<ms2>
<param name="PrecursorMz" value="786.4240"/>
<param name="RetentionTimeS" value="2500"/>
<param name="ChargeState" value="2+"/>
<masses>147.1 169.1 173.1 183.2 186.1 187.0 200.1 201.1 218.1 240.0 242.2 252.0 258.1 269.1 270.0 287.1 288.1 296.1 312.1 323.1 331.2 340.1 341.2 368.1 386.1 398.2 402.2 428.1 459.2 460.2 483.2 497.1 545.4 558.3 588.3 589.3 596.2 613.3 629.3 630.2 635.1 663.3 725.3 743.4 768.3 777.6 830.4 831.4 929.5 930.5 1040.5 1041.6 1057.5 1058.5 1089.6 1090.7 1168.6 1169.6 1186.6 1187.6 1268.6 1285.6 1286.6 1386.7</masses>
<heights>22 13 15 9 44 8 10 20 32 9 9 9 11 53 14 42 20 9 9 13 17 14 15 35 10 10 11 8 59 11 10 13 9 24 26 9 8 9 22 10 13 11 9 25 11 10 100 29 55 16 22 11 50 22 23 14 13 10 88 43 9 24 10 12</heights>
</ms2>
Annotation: y1 147.1, b2-NH3 169.1, b2 186.1, y2-H2O 200.1, y2-NH3 201.1, y2 218.1, b3-H2O 269.1, b3 287.1, y3 331.2, b4-H2O 368.1, b4 386.1, y4 402.2, y5 459.2, y5 iso1 460.2, b5-H2O 497.1, y6 558.3, y7 629.3, y7 iso1 630.2, b7-NH3 725.3, y8 743.4, precursor-H2O++ 777.6, y9 830.4, y9 iso1 831.4, y10 929.5, y10 iso1 930.5, y11-NH3 1040.5, y11-NH3 iso1 1041.6, y11 1057.5, y11 iso1 1058.5, y12 1186.6, y12 iso1 1187.6, y13-NH3 1268.6, y13 1285.6, y13 iso1 1286.6, y14 1386.7
First choice: GQTVEQVSNAVGALAK
Estimated probability: 0.99
Modified residues: none | Chemical formula: C66H114N20O24 | Calculated monoisotopic mass: 1570.8315 Da | Intensity explained: 74% | Bond coverage: 14 of 15 | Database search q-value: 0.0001 | Source protein: Myosin-2 (MYH2, Q9UKX2) | Residues whose order the peaks leave open: G1-Q2

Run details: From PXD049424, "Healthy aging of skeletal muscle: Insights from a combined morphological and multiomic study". Organism(s): Homo sapiens. Sample conditions: material: skeletal muscle biopsy; clinical group: healthy (no neuromuscular disorder); extract: whole tissue protein lysate, tryptic digest. The peptides come from proteins digested with trypsin. Fragmentation by HCD; spectra measured on Orbitrap Fusion Lumos. Fragment m/z values are accurate only to about 0.5.